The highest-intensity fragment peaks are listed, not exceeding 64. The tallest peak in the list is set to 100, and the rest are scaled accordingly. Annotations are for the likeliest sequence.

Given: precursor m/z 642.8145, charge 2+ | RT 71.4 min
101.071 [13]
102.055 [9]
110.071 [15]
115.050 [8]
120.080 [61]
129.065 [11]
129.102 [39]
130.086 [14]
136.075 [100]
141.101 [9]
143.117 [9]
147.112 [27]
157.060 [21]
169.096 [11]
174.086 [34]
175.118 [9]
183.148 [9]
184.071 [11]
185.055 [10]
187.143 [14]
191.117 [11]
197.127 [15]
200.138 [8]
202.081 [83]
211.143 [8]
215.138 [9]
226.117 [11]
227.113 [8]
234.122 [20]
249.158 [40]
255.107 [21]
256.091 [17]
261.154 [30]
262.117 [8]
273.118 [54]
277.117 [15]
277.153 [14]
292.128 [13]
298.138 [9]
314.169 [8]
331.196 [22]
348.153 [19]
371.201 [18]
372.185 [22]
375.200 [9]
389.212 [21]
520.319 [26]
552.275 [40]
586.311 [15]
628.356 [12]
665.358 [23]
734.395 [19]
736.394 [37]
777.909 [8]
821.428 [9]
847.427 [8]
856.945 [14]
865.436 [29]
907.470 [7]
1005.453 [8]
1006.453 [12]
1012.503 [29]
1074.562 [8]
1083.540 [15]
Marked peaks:
- 101.071: imm Q
- 102.055: imm E
- 120.080: imm F
- 129.102: y(1)-H2O
- 130.086: y(1)-NH3
- 136.075: imm Y
- 147.112: y(1)
- 174.086: a(2)
- 184.071: b(2)-H2O
- 185.055: b(2)-NH3
- 202.081: b(2)
- 249.158: internal LY-CO
- 255.107: b(3)-H2O
- 256.091: b(3)-NH3
- 261.154: y(2)
- 273.118: b(3)
- 277.117: internal FE
- 277.153: internal LY
- 292.128: internal YQ
- 314.169: internal EAL
- 348.153: internal AFE
- 371.201: y(3)-H2O
- 372.185: y(3)-NH3
- 389.212: y(3)
- 552.275: y(4)
- 665.358: y(5)
- 736.394: y(6)
- 847.427: y(7)-H2O
- 865.436: y(7)
- 1006.453: b(9)-H2O
- 1012.503: y(8)
- 1083.540: y(9)
Call: NSAFEALYQNK - near certain
Modifications: none
Chemical formula: C57H85N15O19
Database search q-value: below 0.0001
Protein: U5 small nuclear ribonucleoprotein 200 kDa helicase (SNRNP200, A0A671XRR3)
Residues: 1312-1322
Observed mass: 1283.614 Da

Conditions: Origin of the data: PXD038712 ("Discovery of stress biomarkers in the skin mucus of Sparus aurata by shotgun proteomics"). Taxon: Sparus aurata. Experimental condition: material: skin mucus; treatment: hypoxia. The peptides result from digestion with trypsin. Instrument: Q Exactive.